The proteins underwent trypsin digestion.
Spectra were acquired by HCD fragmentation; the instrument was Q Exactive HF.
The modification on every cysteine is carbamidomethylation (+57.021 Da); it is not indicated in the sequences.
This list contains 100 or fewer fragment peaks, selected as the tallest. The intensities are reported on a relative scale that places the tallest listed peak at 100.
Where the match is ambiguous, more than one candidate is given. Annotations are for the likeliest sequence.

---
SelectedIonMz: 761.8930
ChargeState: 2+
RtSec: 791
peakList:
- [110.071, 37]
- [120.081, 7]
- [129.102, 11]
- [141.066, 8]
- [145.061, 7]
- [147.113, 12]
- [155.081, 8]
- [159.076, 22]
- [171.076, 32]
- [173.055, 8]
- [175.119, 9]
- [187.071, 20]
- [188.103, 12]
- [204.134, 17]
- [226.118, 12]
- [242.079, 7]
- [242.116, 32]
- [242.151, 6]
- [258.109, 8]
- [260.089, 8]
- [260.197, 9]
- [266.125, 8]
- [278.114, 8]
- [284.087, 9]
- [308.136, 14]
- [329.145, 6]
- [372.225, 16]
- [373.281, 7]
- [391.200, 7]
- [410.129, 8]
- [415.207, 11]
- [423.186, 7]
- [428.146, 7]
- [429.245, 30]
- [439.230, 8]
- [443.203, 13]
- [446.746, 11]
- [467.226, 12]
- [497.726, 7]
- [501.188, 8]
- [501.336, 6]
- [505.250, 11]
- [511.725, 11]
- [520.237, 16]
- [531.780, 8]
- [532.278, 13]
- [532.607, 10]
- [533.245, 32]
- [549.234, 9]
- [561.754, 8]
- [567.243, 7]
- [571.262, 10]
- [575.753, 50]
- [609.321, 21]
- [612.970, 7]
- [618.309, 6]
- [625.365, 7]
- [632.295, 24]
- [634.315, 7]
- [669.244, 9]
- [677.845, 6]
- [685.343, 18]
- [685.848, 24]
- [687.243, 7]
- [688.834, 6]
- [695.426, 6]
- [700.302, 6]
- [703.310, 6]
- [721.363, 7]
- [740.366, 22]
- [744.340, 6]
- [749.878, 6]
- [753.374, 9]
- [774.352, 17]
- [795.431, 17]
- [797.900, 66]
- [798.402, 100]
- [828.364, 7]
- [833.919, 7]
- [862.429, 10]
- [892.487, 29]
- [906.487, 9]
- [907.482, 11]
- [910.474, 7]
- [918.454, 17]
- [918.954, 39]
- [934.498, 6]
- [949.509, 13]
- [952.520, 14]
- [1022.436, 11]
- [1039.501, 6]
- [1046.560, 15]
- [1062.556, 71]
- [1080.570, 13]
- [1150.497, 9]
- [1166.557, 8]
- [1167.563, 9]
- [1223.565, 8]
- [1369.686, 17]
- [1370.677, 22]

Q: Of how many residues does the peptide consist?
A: 13 amino acid residues.

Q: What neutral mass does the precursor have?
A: The value is 1521.771 Da, the product of (m/z − 1.00728) and 2.

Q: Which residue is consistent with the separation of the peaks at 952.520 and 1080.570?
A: The difference is 128.050, which corresponds to glutamine (Q), residue mass 128.059.

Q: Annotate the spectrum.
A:
147.11 → y1 +K
260.20 → y2 +L
373.28 → y3 +L
501.34 → y4 +Q
695.43 → y6 +GH
952.52 → y8 +EQ
1080.57 → y9 +Q
609.32 → y10^2 +H
159.08 → b2 +TG
443.20 → b4 +FH
571.26 → b5 +Q
700.30 → b6 +E
828.36 → b7 +Q
1022.44 → b9 +GH
511.73 → b9^2
1150.50 → b10 +Q
575.75 → b10^2
632.30 → b11^2 +L
688.83 → b12^2 +L
129.10 → y1-18
934.50 → y8-18
1062.56 → y9-18
531.78 → y9-18^2
532.28 → y9-17^2
141.07 → b2-18
567.24 → b10-17^2
415.21 → a4
753.37 → p-17^2
110.07 → imm H
120.08 → imm F

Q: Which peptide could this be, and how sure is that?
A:
- TGFHQEQGHQLLK (0.99)

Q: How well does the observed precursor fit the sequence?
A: theoretical_mz=761.8917; error=+1.7 ppm.

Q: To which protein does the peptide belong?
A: Thiopurine S-methyltransferase (TPMT, Q17QQ2), residues 38 to 50.

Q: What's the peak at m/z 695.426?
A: Identity of m/z 695.426: y6 - the last 6 residues (GHQLLK), charge 1+.

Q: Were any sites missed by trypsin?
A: None were missed.